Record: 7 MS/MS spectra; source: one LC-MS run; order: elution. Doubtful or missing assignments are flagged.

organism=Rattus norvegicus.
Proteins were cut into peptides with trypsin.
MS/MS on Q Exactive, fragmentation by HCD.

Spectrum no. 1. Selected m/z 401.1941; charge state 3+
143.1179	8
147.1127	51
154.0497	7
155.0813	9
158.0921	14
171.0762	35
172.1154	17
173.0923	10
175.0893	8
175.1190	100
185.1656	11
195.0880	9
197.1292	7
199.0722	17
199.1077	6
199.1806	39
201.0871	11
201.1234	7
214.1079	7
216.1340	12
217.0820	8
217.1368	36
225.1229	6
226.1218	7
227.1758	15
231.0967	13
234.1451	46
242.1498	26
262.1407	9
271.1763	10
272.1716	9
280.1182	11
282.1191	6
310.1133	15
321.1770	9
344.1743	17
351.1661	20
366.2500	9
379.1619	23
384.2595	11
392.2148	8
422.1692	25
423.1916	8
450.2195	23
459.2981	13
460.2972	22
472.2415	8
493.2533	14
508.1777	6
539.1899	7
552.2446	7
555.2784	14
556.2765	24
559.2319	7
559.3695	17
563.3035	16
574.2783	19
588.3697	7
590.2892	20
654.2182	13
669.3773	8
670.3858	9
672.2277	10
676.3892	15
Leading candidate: ESN(deam)GHLISESK
Confidence: 95%
Labelled peaks:
m/z 147.1127: y1
m/z 173.0923: y3-18^2
m/z 199.0722: b2-18
m/z 216.1340: y2-18
m/z 217.0820: b2
m/z 234.1451: y2
m/z 310.1133: int. N(deam)GH
m/z 450.2195: y4
m/z 493.2533: y9^2
m/z 508.1777: b5-18
m/z 563.3035: y5
m/z 676.3892: y6

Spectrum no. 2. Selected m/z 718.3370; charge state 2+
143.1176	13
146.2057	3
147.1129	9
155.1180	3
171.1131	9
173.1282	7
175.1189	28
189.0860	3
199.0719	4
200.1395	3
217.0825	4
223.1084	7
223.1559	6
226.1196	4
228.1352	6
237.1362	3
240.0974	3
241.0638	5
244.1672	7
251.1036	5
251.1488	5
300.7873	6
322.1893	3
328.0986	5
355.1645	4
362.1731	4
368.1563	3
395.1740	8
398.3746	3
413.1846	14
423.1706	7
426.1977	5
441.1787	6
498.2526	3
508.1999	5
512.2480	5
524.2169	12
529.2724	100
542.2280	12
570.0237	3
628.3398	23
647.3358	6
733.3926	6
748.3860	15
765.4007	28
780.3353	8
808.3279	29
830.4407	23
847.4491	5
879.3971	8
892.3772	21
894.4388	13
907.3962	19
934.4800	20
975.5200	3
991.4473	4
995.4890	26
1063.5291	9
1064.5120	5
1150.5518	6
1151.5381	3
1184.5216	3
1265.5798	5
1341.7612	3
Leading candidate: C(pyrocam)PSITEHVPQER
Confidence: 75%
Labelled peaks:
m/z 175.1189: y1
m/z 226.1196: int. PQ
m/z 237.1362: int. HV
m/z 241.0638: b2
m/z 328.0986: b3
m/z 368.1563: int. TEH
m/z 413.1846: a4
m/z 423.1706: b4-18
m/z 441.1787: b4
m/z 498.2526: y8^2
m/z 512.2480: y4-17
m/z 524.2169: b5-18
m/z 529.2724: y4
m/z 542.2280: b5
m/z 628.3398: y5
m/z 765.4007: y6
m/z 780.3353: a7
m/z 808.3279: b7
m/z 879.3971: a8
m/z 894.4388: y7
m/z 907.3962: b8
m/z 995.4890: y8

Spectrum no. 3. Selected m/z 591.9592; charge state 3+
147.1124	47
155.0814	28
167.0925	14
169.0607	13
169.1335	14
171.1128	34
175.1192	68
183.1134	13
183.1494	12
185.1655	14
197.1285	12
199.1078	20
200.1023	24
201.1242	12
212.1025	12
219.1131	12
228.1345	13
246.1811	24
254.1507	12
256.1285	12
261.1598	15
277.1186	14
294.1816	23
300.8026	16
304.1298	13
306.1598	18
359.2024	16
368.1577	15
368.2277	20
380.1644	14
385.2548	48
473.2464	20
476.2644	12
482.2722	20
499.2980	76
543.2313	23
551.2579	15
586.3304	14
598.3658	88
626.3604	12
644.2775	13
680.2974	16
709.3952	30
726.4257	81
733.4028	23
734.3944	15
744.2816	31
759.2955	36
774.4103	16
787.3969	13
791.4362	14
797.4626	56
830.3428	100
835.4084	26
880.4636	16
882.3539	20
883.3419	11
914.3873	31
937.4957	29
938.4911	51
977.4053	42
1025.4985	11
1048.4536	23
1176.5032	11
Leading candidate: GQH(cam)YTDAFAQVNPLR
Confidence: 65%
Close rivals: (cam)-GQHYTDAFAQVNPLR, probability 5%
Same sequence; the site is what is uncertain.
Labelled peaks (first sequence):
m/z 169.0607: b2-17
m/z 175.1192: y1
m/z 200.1023: int. AQ
m/z 212.1025: int. NP
m/z 219.1131: int. AF
m/z 228.1345: int. QV
m/z 368.2277: y3-17
m/z 380.1644: b3
m/z 385.2548: y3
m/z 482.2722: y4-17
m/z 499.2980: y4
m/z 543.2313: b4
m/z 598.3658: y5
m/z 644.2775: b5
m/z 709.3952: y6-17
m/z 726.4257: y6
m/z 759.2955: b6
m/z 797.4626: y7
m/z 830.3428: b7
m/z 977.4053: b8
m/z 1048.4536: b9
m/z 1176.5032: b10

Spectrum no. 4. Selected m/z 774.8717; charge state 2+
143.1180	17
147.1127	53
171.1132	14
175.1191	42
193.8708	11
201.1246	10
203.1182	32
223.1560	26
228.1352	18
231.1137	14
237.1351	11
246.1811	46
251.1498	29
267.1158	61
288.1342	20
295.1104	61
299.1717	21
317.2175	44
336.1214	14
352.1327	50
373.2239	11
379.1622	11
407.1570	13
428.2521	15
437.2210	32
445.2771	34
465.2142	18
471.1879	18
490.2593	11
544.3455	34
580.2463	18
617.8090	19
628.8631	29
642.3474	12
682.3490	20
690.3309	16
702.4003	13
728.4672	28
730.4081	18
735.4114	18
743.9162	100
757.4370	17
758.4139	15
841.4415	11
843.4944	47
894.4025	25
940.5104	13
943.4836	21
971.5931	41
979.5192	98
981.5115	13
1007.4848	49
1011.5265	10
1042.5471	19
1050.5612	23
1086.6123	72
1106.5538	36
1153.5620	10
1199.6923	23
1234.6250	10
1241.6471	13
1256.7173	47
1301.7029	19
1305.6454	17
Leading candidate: YN(deam)GYAPSIGYLSSR
Confidence: 50%
Labelled peaks:
m/z 175.1191: y1
m/z 336.1214: b3
m/z 490.2593: y9^2
m/z 682.3490: y6
m/z 979.5192: y9
m/z 1050.5612: y10

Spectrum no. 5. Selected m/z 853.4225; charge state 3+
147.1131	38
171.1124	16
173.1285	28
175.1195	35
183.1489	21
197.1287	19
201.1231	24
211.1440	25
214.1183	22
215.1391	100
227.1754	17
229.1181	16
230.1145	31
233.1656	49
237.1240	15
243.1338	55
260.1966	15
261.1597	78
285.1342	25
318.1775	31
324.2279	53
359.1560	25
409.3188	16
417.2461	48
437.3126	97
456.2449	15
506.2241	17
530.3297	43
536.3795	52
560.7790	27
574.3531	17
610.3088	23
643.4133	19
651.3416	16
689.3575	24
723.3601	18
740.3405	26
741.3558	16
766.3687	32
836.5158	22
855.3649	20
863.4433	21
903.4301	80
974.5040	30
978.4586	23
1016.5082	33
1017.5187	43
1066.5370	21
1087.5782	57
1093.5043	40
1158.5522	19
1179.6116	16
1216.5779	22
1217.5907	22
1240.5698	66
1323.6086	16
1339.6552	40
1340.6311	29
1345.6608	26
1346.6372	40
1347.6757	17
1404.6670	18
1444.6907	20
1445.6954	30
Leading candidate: EIVNVGHSFHVVFDDSSN(deam)QSVLK
Confidence: 95%
Labelled peaks:
m/z 147.1131: y1
m/z 215.1391: a2
m/z 243.1338: b2
m/z 260.1966: y2
m/z 456.2449: b4
m/z 560.7790: b10^2
m/z 574.3531: y5
m/z 610.3088: b11^2
m/z 651.3416: b12-17^2
m/z 863.4433: y8
m/z 978.4586: y9
m/z 1093.5043: y10
m/z 1158.5522: y21^2
m/z 1240.5698: y11
m/z 1339.6552: y12

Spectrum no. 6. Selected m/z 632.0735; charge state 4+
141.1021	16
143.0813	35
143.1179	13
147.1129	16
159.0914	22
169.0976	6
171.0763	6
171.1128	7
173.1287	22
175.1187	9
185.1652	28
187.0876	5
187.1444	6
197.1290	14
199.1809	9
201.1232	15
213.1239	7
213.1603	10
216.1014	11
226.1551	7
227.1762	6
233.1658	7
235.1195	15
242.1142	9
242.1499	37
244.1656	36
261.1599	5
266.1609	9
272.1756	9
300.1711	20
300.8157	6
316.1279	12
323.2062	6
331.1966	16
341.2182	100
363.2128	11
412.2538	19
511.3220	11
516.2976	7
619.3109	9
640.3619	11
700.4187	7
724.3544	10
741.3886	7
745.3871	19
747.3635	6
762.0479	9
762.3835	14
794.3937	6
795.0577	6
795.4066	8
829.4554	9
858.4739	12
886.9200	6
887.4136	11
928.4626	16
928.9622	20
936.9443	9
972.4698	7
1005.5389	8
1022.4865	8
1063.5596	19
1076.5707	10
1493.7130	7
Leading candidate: AAVLWEPHKPFTIEDIEVAPPK with a calcium ion in place of two protons (+37.947 Da); the site is not settled
Confidence: 90%
Labelled peaks:
m/z 141.1021: int. AP-28
m/z 143.0813: b2
m/z 147.1129: y1
m/z 159.0914: imm W
m/z 169.0976: int. AP
m/z 171.1128: y3^2
m/z 185.1652: int. VL-28
m/z 213.1603: int. VL
m/z 226.1551: y2-18
m/z 235.1195: int. PH
m/z 242.1499: b3
m/z 244.1656: y2
m/z 266.1609: int. HK
m/z 272.1756: int. LW-28
m/z 300.1711: int. LW
m/z 316.1279: int. WE
m/z 323.2062: y3-18
m/z 341.2182: y3
m/z 363.2128: int. PHK
m/z 412.2538: y4
m/z 511.3220: y5
m/z 619.3109: y16^3
m/z 640.3619: y6
m/z 724.3544: y18^3
m/z 747.3635: y13^2
m/z 762.0479: y19^3
m/z 762.3835: y19^3 iso1
m/z 886.9200: b15^2
m/z 887.4136: b15^2 iso1
m/z 928.4626: y16^2
m/z 928.9622: y16^2 iso1
m/z 1493.7130: y13

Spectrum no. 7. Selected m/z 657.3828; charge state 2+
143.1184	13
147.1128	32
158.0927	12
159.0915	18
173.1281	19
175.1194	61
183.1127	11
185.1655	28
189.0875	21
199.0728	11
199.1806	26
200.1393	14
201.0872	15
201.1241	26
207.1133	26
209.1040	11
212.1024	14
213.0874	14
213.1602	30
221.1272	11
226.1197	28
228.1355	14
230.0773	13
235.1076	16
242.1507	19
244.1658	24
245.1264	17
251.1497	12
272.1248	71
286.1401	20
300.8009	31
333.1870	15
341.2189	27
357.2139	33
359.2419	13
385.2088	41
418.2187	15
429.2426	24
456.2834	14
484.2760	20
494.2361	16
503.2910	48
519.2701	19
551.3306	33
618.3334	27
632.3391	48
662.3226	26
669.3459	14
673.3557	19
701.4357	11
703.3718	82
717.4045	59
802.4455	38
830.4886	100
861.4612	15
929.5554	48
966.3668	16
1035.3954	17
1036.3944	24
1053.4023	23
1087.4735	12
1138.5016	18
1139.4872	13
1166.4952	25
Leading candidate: VGDLVIVVTGWR
Confidence: 99%
Labelled peaks:
m/z 158.0927: y1-17
m/z 159.0915: imm W
m/z 175.1194: y1
m/z 272.1248: b3
m/z 286.1401: int. GDL
m/z 357.2139: a4
m/z 385.2088: b4
m/z 418.2187: y3
m/z 456.2834: y8-18^2
m/z 484.2760: b5
m/z 519.2701: y4
m/z 618.3334: y5
m/z 717.4045: y6
m/z 830.4886: y7
m/z 929.5554: y8